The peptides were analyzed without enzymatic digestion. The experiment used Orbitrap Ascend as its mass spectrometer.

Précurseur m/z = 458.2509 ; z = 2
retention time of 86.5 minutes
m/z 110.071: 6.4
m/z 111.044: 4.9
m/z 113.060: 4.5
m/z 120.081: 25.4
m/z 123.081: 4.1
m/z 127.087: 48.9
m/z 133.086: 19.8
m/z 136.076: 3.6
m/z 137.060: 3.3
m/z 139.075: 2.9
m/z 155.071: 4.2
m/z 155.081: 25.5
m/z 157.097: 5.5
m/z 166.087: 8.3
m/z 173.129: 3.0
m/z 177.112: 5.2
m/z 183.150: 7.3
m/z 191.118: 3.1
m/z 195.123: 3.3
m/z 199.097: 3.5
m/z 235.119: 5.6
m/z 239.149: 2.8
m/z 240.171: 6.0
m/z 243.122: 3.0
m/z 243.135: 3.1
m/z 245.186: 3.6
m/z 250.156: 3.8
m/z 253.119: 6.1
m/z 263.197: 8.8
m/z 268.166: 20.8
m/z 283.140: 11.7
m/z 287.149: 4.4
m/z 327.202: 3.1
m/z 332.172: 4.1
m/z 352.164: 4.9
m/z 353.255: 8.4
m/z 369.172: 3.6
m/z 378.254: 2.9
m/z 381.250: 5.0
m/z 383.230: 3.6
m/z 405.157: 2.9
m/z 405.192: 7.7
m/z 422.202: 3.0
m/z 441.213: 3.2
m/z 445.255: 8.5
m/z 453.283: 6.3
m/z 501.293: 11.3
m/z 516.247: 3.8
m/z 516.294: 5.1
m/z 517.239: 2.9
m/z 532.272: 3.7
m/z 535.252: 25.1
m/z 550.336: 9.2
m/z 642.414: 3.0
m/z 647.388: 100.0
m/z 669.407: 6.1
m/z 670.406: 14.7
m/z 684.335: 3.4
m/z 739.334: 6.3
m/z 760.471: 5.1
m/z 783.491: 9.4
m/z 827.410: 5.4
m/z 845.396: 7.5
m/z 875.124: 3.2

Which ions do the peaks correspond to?
166.09: y1 +F | 253.12: y2 +S | 535.25: y5 +PGQ | 155.08: b2 +GP | 268.17: b3 +L | 381.25: b4 +L | 517.24: y5-18 | 250.16: b3-18 | 127.09: a2 | 240.17: a3 | 353.26: a4 | 283.14: internal PGQ | 120.08: imm F

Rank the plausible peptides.
GPLLPGQSF (almost certain, 99%)